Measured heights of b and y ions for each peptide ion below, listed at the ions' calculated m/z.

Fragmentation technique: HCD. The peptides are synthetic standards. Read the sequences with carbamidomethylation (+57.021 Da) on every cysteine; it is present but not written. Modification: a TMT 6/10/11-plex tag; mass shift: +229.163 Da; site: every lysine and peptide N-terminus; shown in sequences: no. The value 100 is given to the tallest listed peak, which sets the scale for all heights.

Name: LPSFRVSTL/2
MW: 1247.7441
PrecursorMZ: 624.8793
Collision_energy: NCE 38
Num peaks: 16
132.102 3 y1
233.150 10 y2
320.182 2 y3
343.254 91 b1
415.758 20 b5^2+
440.307 1 b2
453.756 2 y8^2+
465.292 3 b6^2+
508.808 5 b7^2+
527.339 16 b3
559.332 10 b8^2+
575.351 2 y5
674.407 8 b4
722.420 2 y6
809.452 4 y7
906.504 100 y8

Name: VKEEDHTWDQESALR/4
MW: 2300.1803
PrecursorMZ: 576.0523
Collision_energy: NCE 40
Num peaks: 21
175.119 18 y1
288.203 3 y2
329.239 2 b1
343.752 2 b2^2+
359.240 3 y3
399.561 6 b6^3+
408.273 4 b3^2+
433.243 4 b7^3+
446.272 16 y4
472.794 8 b4^2+
530.308 100 b5^2+
533.612 5 b9^3+
575.315 12 y5
598.837 15 b6^2+
649.361 4 b7^2+
703.373 20 y6
799.914 2 b9^2+
818.400 24 y7
1004.480 11 y8
1059.609 3 b5
1105.527 3 y9

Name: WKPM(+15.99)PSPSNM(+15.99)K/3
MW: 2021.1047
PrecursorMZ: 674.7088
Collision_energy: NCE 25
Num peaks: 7
387.257 40 b2^2+
411.223 40 y5^2+
503.265 20 y7^2+
509.301 60 b4^2+
601.344 100 b6^2+
821.439 40 y5
1005.524 20 y7

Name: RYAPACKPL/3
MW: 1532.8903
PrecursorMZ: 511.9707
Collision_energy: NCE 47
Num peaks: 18
132.102 1 y1
193.639 36 b1^2+
229.155 100 y2
275.171 8 b2^2+
310.690 12 b3^2+
359.216 25 b4^2+
386.271 42 b1
394.734 10 b5^2+
474.750 10 b6^2+
549.335 8 b2
574.820 3 y8^2+
586.413 5 y3
620.372 12 b3
746.443 6 y4
788.462 10 b5
817.480 4 y5
914.533 3 y6
948.492 14 b6

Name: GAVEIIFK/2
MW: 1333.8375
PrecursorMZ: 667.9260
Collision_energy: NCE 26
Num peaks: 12
358.229 23 b2
376.276 86 y1
457.297 73 b3
523.344 100 y2
586.340 78 b4
636.428 95 y3
699.424 87 b5
749.512 76 y4
812.508 71 b6
878.555 75 y5
959.576 51 b7
977.623 54 y6

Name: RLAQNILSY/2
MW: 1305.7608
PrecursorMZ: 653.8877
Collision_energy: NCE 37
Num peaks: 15
182.081 14 y1
269.113 16 y2
349.729 7 b4^2+
386.271 3 b1
406.751 100 b5^2+
463.293 55 b6^2+
499.355 1 b2
519.835 32 b7^2+
563.351 12 b8^2+
570.393 4 b3
698.451 7 b4
812.494 49 b5
925.578 18 b6
1038.662 6 b7
1125.694 2 b8

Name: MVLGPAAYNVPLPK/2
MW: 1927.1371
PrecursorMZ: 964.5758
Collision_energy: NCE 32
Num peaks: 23
361.211 21 b1
376.276 4 y1
460.279 35 b2
473.328 100 y2
573.363 35 b3
586.413 3 y3
630.385 26 b4
683.465 83 y4
782.534 9 y5
798.474 13 b6
869.512 20 b7
896.577 8 y6
1032.575 11 b8
1059.640 8 y7
1130.677 5 y8
1146.618 25 b9
1201.714 3 y9
1245.686 35 b10
1298.767 9 y10
1355.788 13 y11
1455.823 12 b12
1468.873 6 y12
1567.941 3 y13

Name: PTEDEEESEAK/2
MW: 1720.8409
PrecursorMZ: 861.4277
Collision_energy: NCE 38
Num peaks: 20
327.223 3 b1
376.276 74 y1
428.271 23 b2
447.313 79 y2
557.313 34 b3
576.355 23 y3
663.387 52 y4
672.340 100 b4
792.430 27 y5
801.383 27 b5
921.473 19 y6
930.425 28 b6
1050.515 35 y7
1059.468 26 b7
1146.500 11 b8
1165.542 16 y8
1275.543 18 b9
1294.585 5 y9
1346.580 9 b10
1395.632 5 y10

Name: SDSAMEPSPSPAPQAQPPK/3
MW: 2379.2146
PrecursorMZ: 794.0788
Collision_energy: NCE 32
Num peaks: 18
285.694 15 y3^2+
376.276 28 y1
432.229 5 b2
473.328 17 y2
497.798 35 y7^2+
570.381 100 y3
581.843 6 y9^2+
590.298 9 b4
625.359 3 y10^2+
673.885 5 y11^2+
698.440 8 y4
721.339 11 b5
769.477 9 y5
850.381 45 b6
994.588 14 y7
1034.466 18 b8
1218.551 14 b10
1386.641 12 b12

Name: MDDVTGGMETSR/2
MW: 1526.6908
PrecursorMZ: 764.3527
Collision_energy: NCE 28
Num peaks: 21
175.119 22 y1
262.151 5 y2
361.211 25 b1
363.199 34 y3
476.238 56 b2
492.241 2 y4
591.265 100 b3
623.282 2 y5
680.303 5 y6
690.333 20 b4
737.325 14 y7
791.381 16 b5
838.372 20 y8
848.402 8 b6
905.424 15 b7
937.441 74 y9
1036.464 11 b8
1052.468 37 y10
1165.507 20 b9
1167.495 17 y11
1266.554 5 b10

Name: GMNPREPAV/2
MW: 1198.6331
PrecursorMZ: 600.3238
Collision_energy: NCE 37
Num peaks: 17
118.086 3 y1
189.123 13 y2
286.176 48 y3
287.192 14 b1
393.218 71 b5^2+
415.219 4 y4
418.232 22 b2
457.739 65 b6^2+
506.266 7 b7^2+
532.275 100 b3
541.784 18 b8^2+
629.328 4 b4
668.373 25 y6
782.416 7 y7
785.429 2 b5
913.456 5 y8
914.472 4 b6

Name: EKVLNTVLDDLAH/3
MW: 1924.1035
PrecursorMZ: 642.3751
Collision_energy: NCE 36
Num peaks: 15
156.077 78 y1
227.114 22 y2
340.198 3 y3
358.739 3 b2^2+
408.273 5 b3^2+
455.225 3 y4
464.815 8 b4^2+
521.837 12 b5^2+
572.361 33 b6^2+
621.895 29 b7^2+
678.437 11 b8^2+
735.950 24 b9^2+
793.464 100 b10^2+
850.006 10 b11^2+
885.524 10 b12^2+

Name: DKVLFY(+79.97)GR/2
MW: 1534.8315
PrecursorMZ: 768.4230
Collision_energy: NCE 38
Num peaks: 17
175.119 41 y1
232.140 17 y2
345.197 43 b1
457.807 28 b4^2+
475.170 16 y3
531.342 27 b5^2+
596.328 100 y7^2+
622.238 24 y4
652.856 13 b6^2+
681.367 16 b7^2+
702.455 27 b2
735.323 30 y5
801.523 20 b3
834.391 19 y6
914.608 14 b4
1191.649 18 y7
1304.706 3 b6